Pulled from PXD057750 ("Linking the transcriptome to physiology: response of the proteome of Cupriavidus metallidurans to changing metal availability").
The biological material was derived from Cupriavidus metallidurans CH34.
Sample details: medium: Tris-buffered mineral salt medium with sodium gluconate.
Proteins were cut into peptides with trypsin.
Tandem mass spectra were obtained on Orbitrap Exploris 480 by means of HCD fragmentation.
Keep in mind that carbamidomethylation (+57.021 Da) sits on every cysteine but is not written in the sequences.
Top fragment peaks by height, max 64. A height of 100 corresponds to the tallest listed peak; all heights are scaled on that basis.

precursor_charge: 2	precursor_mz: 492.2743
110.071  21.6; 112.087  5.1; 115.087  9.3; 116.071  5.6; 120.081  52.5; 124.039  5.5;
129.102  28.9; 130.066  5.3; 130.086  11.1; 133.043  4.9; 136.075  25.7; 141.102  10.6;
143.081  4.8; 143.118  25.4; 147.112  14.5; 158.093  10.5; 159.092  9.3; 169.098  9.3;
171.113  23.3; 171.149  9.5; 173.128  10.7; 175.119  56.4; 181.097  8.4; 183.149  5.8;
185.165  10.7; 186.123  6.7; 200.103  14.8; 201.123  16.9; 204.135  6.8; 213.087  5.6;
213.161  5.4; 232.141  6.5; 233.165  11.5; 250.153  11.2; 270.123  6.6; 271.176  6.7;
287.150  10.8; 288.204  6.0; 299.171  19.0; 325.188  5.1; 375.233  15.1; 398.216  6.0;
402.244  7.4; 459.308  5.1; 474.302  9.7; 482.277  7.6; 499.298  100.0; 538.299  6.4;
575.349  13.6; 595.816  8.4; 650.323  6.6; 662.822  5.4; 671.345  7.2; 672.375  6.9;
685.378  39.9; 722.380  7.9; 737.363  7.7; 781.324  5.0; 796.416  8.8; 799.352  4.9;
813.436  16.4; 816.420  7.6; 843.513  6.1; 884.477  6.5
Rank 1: VAQWPAGVR
Confidence: 99%
Other candidates: none close
Organism: Cupriavidus metallidurans; Precursor neutral mass: 982.534 Da; Stretches of unproven order: A6-V8
Ions assigned: R-NH3 immonium 112.087; int. PA-CO 141.102; a2 143.118; y1-NH3 158.093; W immonium 159.092; int. PA 169.098; b2 171.113; y1 175.119; int. AQ 200.103; y5++ 250.153; a3 271.176; b3 299.171; int. PAGV 325.188; y4 402.244; y5-NH3 482.277; y5 499.298; y6 685.378; y7-NH3 796.416; y7 813.436; y8 884.477